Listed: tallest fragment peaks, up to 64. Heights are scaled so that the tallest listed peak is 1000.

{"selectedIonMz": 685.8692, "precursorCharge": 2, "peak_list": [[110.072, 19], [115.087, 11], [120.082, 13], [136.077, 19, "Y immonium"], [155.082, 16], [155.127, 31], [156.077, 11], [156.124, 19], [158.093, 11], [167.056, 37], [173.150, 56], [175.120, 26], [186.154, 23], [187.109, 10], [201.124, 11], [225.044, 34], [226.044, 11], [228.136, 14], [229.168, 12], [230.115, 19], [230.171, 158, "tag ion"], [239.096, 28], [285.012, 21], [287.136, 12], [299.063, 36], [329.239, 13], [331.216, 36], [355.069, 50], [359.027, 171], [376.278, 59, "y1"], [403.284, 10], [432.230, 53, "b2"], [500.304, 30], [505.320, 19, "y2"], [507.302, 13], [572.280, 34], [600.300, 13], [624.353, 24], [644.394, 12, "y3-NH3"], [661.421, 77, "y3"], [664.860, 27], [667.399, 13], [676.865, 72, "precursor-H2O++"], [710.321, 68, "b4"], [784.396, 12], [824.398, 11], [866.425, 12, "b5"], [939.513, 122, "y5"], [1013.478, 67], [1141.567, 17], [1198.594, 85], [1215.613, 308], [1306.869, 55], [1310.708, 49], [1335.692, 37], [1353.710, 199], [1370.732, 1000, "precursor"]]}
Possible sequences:
  (tmt)-SDYDREK(tmt) [35%]
  something else [65%]
Observed mass: 1369.724 Da

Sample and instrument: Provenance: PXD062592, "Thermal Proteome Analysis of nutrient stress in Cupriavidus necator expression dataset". The material is from Cupriavidus necator H16. Conditions of this sample: strain: H16; material: cells. Digestion was done with trypsin. The instrument was Q Exactive. Fragment m/z values are singly charged equivalents where a charge could be assigned, and as recorded otherwise.